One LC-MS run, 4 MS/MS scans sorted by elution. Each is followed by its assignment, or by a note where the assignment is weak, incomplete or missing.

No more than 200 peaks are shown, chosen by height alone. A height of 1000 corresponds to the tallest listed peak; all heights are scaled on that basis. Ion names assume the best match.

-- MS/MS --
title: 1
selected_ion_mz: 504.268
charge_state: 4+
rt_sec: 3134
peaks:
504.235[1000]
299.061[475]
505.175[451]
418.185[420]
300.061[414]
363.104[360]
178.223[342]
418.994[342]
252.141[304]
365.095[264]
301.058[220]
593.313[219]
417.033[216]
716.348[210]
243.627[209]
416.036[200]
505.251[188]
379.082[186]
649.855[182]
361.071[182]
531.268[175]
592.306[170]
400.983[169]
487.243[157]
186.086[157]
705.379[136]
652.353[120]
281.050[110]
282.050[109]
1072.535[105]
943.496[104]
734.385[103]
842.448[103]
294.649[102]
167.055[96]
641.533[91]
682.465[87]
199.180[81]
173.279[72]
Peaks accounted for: b3 = 418.185 | y10^2+ = 593.313 | b6 = 716.348 | y11^2+ = 649.855 | b4 = 531.268 | y5 = 592.306 | b6-CH4SO = 652.353 | y9 = 1072.535 | y8 = 943.496 | y7 = 842.448 | b5^2+ = 294.649
Proposed sequence: RM[+15.9949]NIGQILETHLGW[+31.9898]VAK
Posterior probability: 0.85
Competing matches: none
PTMs: oxidation on M2 and dioxidation on W14 | Elemental formula: C88H144N26O26S | Intensity explained: 22% | Bond coverage: 9 of 16 | Measured neutral mass: 2013.043 Da

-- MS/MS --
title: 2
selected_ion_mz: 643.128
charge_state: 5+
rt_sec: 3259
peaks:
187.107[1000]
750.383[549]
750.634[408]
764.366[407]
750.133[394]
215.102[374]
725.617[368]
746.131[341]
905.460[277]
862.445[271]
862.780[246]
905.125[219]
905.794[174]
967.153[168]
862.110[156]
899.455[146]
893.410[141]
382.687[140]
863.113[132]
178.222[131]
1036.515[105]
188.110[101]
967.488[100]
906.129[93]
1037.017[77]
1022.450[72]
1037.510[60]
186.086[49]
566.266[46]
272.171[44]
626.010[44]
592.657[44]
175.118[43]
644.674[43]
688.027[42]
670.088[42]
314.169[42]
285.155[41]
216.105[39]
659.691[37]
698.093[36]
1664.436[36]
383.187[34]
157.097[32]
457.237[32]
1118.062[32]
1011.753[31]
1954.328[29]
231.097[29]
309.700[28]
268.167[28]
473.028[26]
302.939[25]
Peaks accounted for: a2 = 187.107 | y6 = 764.366 | b2 = 215.102 | y23^3+ isotope = 905.460 | y22^3+ isotope = 862.445 | y22^3+ 2nd isotope = 862.780 | y23^3+ = 905.125 | y23^3+ 2nd isotope = 905.794 | y22^3+ = 862.110 | y7 = 893.410 | y6^2+ = 382.687 | y22^3+ 3rd isotope = 863.113 | y17^2+ = 1036.515 | a2 isotope = 188.110 | y23^3+ 3rd isotope = 906.129 | y17^2+ isotope = 1037.017 | y8 = 1022.450 | y17^2+ 2nd isotope = 1037.510 | int(GQ) = 186.086 | y4 = 566.266 | y1 = 175.118 | b3 = 314.169 | int(VGQ) = 285.155 | b2 isotope = 216.105 | y6^2+ isotope = 383.187 | int(VG) = 157.097 | int(TE) = 231.097
Proposed sequence: DVVGQEGLDKVFQVLRAPHTEEPTNW[+3.9949]SR
Posterior probability: 0.40
Competing matches: none
Measured neutral mass: 3210.604 Da

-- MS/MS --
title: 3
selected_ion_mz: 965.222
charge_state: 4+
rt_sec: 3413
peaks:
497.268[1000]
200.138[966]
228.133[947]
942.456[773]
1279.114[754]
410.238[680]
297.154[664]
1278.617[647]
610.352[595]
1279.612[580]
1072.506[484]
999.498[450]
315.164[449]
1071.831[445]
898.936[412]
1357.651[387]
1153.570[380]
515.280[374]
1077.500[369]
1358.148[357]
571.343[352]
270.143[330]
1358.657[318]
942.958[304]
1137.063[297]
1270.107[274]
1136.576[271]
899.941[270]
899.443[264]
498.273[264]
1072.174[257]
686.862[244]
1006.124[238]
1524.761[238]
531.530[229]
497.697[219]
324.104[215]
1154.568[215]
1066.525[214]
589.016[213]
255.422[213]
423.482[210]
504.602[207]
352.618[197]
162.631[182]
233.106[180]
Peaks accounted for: b5-H2O = 497.268 | a2 = 200.138 | b2 = 228.133 | y18^2+ = 942.456 | y24^2+ isotope = 1279.114 | b4-H2O = 410.238 | b3-H2O = 297.154 | y24^2+ = 1278.617 | b6-H2O = 610.352 | y24^2+ 2nd isotope = 1279.612 | b3 = 315.164 | y17^2+ = 898.936 | y26^2+ = 1357.651 | y11 = 1153.570 | b5 = 515.280 | y31^3+ = 1077.500 | y26^2+ isotope = 1358.148 | y5 = 571.343 | y26^2+ 2nd isotope = 1358.657 | y18^2+ isotope = 942.958 | y24-NH3^2+ = 1270.107 | y17^2+ 2nd isotope = 899.941 | y17^2+ isotope = 899.443 | b5-H2O isotope = 498.273 | y11 isotope = 1154.568 | y10 = 1066.525
Proposed sequence: [+57.0215]-VASISLPTSC[+57.0215]ASAGTQC[+57.0215]LISGWGNTKSSGTSYPDVLK
Posterior probability: 0.40
Competing matches: none
Measured neutral mass: 3856.859 Da

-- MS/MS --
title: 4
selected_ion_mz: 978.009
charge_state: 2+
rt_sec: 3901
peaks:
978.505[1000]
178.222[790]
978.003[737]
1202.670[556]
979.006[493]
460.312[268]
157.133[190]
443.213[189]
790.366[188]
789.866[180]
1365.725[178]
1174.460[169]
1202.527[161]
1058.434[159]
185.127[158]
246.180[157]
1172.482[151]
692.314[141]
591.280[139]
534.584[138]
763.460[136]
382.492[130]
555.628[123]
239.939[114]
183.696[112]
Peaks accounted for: p^2+ isotope = 978.505 | p^2+ = 978.003 | y11 = 1202.670 | p^2+ 2nd isotope = 979.006 | y4 = 460.312 | a2 = 157.133 | b4 = 443.213 | y12 = 1365.725 | b9 = 1058.434 | b2 = 185.127 | y2 = 246.180 | b10 = 1172.482
Proposed sequence: ALEEFYPADNPIITIVK with a sodium ion in place of a proton (+21.982 Da) (unlocalised)
Posterior probability: 0.90
Competing matches: none
Measured neutral mass: 1954.003 Da

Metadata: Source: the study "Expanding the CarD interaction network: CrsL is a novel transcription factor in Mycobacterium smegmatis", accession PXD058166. Species: Mycolicibacterium smegmatis. FLAG pull-downs were used to find interaction partners of the essential transcription factor CarD and of ApeB in Mycobacterium smegmatis. Eluates from CarD-FLAG, ApeB-FLAG and untagged wild-type strains were analysed at exponential and stationary growth phase, one run each. Conditions of this sample: material: cells; genotype: CarD-FLAG; treatment: anhydrotetracycline induction; dose: 1 ng/mL anhydrotetracycline; time: stationary phase (24 h); medium: Middlebrook 7H9 with 0.2% glycerol and 0.05% Tween 80; extract: anti-FLAG immunoprecipitation eluate. Protease used: trypsin. Run on Orbitrap Fusion Lumos, fragmented with HCD.